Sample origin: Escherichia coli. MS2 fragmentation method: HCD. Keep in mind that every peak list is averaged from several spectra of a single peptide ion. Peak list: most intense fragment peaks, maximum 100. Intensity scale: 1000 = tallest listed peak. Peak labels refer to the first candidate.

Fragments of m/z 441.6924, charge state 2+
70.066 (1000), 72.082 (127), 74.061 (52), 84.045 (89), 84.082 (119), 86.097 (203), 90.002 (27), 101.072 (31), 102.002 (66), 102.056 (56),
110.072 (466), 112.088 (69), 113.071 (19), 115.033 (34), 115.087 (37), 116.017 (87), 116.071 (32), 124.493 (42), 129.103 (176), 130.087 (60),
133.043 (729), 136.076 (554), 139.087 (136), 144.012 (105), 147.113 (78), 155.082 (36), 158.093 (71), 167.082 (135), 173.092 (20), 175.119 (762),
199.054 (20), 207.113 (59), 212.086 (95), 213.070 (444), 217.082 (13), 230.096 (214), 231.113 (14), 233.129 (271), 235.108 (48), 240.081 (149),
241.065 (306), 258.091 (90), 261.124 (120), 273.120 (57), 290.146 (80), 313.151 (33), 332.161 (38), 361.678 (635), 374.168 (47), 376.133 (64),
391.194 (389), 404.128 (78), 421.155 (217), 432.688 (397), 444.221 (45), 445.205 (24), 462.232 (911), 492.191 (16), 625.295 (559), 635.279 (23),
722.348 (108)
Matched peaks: 70.066 is imm. P, 462.232 is y4, 175.119 is y1, 133.043 is a1, 361.678 is y6^2, 625.295 is y5, 136.076 is imm. Y, 432.688 is prec-H2O^2, 391.194 is y3, 233.129 is internal PY-CO, 421.155 is b3, 230.096 is a2, 240.081 is b2-H2O, 261.124 is internal PY, 722.348 is y6, 258.091 is b2, 290.146 is y2, 158.093 is y1-NH3, 112.088 is imm. R-NH3, 207.113 is internal YA-CO, 273.120 is y2-NH3, 74.061 is imm. T, 235.108 is internal YA, 374.168 is y3-NH3, 444.221 is y4-H2O, 332.161 is internal PYA, 155.082 is internal AT-H2O, 313.151 is y5^2, 445.205 is y4-NH3, 173.092 is internal AT, 492.191 is b4, 217.082 is internal TD
Shortlist:
1. C[Carbamidomethyl]PYATDR (very strong, 99%)
Formula: C36H55N11O13S
Monoisotopic mass: 881.3702 Da
Matched intensity: 71%
Order taken from the database: none